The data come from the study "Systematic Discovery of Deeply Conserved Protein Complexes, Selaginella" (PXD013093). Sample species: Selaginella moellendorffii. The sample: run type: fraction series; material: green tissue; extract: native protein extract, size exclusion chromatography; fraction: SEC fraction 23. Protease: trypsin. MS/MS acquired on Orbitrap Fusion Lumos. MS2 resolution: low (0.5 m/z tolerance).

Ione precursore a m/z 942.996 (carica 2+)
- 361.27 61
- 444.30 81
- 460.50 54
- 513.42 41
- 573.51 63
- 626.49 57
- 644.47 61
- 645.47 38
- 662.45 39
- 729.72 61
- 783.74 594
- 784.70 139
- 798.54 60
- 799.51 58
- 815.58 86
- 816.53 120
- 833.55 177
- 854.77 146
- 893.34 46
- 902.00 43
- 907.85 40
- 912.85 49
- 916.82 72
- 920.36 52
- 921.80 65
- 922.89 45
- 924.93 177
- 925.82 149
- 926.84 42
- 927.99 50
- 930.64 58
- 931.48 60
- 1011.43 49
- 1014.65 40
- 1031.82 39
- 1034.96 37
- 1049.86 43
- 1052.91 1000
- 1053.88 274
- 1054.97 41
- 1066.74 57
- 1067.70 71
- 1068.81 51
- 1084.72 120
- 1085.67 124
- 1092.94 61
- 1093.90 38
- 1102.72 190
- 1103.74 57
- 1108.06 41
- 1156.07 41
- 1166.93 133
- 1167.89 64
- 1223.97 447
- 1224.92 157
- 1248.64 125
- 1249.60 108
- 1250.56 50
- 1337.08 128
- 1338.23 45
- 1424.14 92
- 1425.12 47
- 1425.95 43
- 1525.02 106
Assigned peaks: y4 at 460.50 | y5 +L at 573.51 | y7 +PL at 783.74 | y8 +A at 854.77 | y10 +PT at 1052.91 | y11 +N at 1166.93 | y12 +G at 1223.97 | y13 +L at 1337.08 | y14 +S at 1424.14 | b6 at 662.45 | b8 +GN at 833.55 | b9 +P at 930.64 | b11 +TA at 1102.72 | b14 +PLL at 1425.95 | b15 +V at 1525.02 | y10-H2O at 1034.96 | b4-H2O at 444.30 | b6-H2O at 644.47 | b8-H2O at 815.58 | b8-NH3 at 816.53 | b10-NH3 at 1014.65 | b11-H2O at 1084.72 | b11-NH3 at 1085.67 | y7 isotope at 784.70 | y10 isotope at 1053.88 | b11 isotope at 1103.74 | y11 isotope at 1167.89 | y12 isotope at 1224.92 | y13 isotope at 1338.23 | y14 isotope at 1425.12
Possible identities:
  EM(ox)NASLGNPTAPLLVSVR, 0.99
Calculated mass: 1883.9775 Da | Backbone bonds with an ion: 11 of 17 | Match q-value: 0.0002 | Observed mass: 1883.977 Da | Residues whose order the peaks leave open: E1-A4, P12-L13, S16-R18